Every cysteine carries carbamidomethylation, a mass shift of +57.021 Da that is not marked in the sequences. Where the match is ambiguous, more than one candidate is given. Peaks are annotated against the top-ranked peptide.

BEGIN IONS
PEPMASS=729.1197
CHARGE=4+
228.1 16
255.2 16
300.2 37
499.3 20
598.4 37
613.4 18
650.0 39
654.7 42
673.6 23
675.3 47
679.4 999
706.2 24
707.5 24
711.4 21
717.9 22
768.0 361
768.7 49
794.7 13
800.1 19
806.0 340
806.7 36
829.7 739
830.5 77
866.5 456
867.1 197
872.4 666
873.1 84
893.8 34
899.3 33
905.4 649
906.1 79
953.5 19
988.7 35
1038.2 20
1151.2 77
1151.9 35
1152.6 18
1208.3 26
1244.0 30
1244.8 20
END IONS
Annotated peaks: y5 = 598.4 | y6 +I = 711.4 | y11^2+ = 673.6 | y17^2+ = 988.7 | y18^2+ +V = 1038.2 | y20^2+ +PE = 1151.2 | y20^3+ = 768.0 | y21^2+ +N = 1208.3 | y21^3+ = 806.0 | y22^2+ +A = 1244.0 | y23^3+ +Q = 872.4 | y24^3+ +V = 905.4 | b3 +SLV = 300.2 | b5 +QA = 499.3 | b6 +N = 613.4 | y22^3+ or y14^2+ = 829.7
Match: SLVQANPEVAMDSIIHMTQHISPTQR(+10.01) - 0.90
Modified residues: a heavy SILAC label on R26
Bond coverage: 10 of 25
From protein: Acetyl-CoA carboxylase 1 (ACACA, Q13085)
Species: Homo sapiens
Precursor neutral mass: 2912.450 Da
Residues the ladder does not order: S1-L2, P7-E8, A10-I15, H16-H20, S22-R26

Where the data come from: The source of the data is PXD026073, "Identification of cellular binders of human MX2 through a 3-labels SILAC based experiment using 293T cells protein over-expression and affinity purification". Species: Homo sapiens. Sample details: strain: 293T; material: cell lysate; extract: streptavidin affinity purification. Protease: trypsin. The spectra were recorded on LTQ Orbitrap Velos. The fragment scans are low resolution (about ±0.5 m/z).